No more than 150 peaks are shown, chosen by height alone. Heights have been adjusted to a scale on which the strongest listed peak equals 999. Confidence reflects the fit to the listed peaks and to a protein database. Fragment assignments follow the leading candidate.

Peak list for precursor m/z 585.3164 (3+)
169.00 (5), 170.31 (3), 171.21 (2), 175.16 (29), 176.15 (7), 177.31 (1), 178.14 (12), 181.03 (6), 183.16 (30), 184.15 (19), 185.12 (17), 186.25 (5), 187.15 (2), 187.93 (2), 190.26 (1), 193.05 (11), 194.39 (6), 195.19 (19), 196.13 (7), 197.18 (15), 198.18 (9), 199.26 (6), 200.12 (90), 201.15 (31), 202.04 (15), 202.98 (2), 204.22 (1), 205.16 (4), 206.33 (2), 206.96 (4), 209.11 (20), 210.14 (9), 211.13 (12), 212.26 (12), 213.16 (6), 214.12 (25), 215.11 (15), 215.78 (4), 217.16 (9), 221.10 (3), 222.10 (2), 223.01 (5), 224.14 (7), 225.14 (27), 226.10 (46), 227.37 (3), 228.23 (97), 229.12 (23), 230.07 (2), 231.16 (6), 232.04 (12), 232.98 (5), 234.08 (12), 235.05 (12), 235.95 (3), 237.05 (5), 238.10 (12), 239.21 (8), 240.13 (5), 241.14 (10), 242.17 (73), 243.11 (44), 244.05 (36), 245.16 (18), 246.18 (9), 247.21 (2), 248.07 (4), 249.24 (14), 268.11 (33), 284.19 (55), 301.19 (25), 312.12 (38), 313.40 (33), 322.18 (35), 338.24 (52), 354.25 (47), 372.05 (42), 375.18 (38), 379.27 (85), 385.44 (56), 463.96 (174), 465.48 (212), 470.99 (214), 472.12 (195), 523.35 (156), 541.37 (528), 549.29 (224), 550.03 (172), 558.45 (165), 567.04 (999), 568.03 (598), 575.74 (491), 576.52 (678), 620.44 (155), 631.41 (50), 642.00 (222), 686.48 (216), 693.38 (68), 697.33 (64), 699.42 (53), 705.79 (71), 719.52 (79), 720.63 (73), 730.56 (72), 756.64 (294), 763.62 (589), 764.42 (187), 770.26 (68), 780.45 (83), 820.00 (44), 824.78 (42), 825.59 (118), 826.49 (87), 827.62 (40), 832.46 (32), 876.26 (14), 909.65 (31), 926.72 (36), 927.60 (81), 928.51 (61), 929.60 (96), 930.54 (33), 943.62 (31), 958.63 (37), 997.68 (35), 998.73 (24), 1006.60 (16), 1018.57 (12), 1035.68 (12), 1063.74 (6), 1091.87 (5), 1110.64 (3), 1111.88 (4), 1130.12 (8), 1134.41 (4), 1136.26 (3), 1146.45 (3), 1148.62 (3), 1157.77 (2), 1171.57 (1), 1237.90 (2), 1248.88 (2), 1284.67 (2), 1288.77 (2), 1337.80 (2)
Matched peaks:
175.16,y1 +R
322.18,y2 +F
620.44,y5 +GQI
719.52,y6 +V
832.46,y7 +I
929.60,y8 +P
465.48,y8^2
642.00,y11^2 +PQK
699.42,y12^2 +D
756.64,y13^2 +N
697.33,b6
825.59,b7 +K
225.14,b2-18
226.10,b2-17
541.37,a5 or y14-18^3
930.54,y8+i
Proposed sequence: NQNDPQKPIVGQIFR, 99%
PTMs: none
Chemical formula: C77H124N24O23
Theoretical neutral mass: 1752.9271 Da
Bond coverage: 10 of 14
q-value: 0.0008
Protein match: Chromatin structure-remodeling complex subunit RSC2 (RSC2, Q06488)
Residues: 420-434
Protein's organism: Saccharomyces cerevisiae
Measured neutral mass: 1752.927 Da

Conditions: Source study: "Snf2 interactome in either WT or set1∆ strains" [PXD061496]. The sample was taken from Saccharomyces cerevisiae. Sample details: material: Snf2-GFP affinity purification; extract: GFP nanobody pull-down, in-gel trypsin digest. Digestion was done with trypsin. What were the spectra measured on? Orbitrap Fusion. The fragment scans are low resolution (about ±0.5 m/z).